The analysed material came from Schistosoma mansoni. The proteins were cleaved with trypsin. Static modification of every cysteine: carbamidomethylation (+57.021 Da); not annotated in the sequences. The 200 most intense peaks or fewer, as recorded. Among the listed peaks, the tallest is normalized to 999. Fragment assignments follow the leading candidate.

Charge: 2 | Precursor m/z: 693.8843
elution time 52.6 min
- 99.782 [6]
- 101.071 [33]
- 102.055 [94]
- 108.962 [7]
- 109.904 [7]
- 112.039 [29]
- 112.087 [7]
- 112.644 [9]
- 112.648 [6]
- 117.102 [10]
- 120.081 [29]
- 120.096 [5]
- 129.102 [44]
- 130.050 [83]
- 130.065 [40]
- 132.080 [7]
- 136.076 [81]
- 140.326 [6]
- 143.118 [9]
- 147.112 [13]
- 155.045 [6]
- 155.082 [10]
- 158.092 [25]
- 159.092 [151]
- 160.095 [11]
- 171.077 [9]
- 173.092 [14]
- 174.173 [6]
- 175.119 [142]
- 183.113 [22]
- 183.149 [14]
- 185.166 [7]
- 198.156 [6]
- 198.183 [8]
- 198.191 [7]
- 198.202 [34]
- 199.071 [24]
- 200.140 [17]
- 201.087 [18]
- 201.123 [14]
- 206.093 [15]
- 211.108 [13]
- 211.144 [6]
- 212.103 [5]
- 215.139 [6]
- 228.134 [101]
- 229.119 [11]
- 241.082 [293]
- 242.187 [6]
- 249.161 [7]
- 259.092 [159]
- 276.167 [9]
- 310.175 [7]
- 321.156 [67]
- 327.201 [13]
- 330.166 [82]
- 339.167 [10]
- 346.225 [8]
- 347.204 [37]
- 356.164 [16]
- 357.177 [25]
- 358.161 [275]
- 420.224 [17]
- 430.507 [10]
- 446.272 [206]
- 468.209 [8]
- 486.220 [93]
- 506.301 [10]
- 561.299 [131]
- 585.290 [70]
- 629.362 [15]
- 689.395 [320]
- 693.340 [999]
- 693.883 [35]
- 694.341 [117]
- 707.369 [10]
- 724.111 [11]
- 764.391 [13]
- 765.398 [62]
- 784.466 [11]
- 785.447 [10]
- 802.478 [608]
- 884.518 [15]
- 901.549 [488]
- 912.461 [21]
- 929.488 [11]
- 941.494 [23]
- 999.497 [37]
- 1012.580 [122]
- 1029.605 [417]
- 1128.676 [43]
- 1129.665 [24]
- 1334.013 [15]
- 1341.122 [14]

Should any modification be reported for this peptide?
Yes, the following: acetylation on the N-terminus.

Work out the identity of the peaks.
ion	m/z
imm(Q)	101.071
a1+	102.055
imm(R-NH3)	112.087
b1+	130.050
AT-H2O internal	155.082
y1-NH3+	158.092
AT internal	173.092
y1+	175.119
VQ-CO internal	200.140
EV-CO internal	201.123
EV-H2O internal	211.108
VQ internal	228.134
EV internal	229.119
b2-H2O+	241.082
LK internal	242.187
b2+	259.092
y2+	276.167
VQV internal	327.201
a3+	330.166
EVQ-H2O internal	339.167
y3+	347.204
EVQ internal	357.177
b3+	358.161
y4+	446.272
b4-H2O+	468.209
b4+	486.220
y9-H2O++	506.301
y5+	561.299
b5+	585.290
y11++	629.362
y6+	689.395
precursor++	693.883
y7-H2O+	784.466
y7-NH3+	785.447
y7+	802.478
y8-NH3+	884.518
y8+	901.549
b8+	941.494
y9-NH3+	1012.580
y9+	1029.605
y10+	1128.676

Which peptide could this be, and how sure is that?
{"(ac)-SEVQVLKDVATR": "confident, 99%"}